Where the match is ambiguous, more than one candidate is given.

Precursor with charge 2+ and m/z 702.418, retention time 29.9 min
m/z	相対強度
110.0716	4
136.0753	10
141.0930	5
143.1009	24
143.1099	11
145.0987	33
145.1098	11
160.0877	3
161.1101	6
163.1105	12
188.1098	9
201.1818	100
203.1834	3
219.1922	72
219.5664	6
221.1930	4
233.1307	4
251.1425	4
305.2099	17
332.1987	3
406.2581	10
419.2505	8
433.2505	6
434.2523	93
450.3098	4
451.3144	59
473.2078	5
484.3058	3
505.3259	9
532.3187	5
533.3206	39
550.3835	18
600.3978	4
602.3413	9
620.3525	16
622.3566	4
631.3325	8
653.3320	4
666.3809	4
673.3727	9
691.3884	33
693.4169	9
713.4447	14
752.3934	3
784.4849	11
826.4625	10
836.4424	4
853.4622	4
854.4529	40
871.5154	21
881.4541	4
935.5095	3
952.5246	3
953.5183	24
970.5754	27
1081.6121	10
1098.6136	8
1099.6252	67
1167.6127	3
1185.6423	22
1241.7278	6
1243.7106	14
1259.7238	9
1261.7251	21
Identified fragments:
  136.0753 imm. Y
  305.2099 tag ion
  406.2581 a1
  434.2523 b1
  451.3144 y1
  505.3259 a2
  533.3206 b2
  550.3835 y2
  602.3413 b3-H2O
  620.3525 b3
  673.3727 b4-H2O
  691.3884 b4
  693.4169 prec-H2O++
  713.4447 y3
  784.4849 y4
  836.4424 b5-H2O
  854.4529 b5
  871.5154 y5
  935.5095 b6-H2O
  953.5183 b6
  970.5754 y6
Match: (itraq8)-EVSAYVK(itraq8)
ID confidence: 99%
Elemental formula: C50[13C]14H106N14[15N]2O18
Explained intensity: 46%
Cleavages seen: 6 of 6
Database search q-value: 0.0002

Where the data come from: The sample was sourced from Penaeus vannamei. The enzyme used for digestion was trypsin. Instrument of acquisition: Q Exactive HF.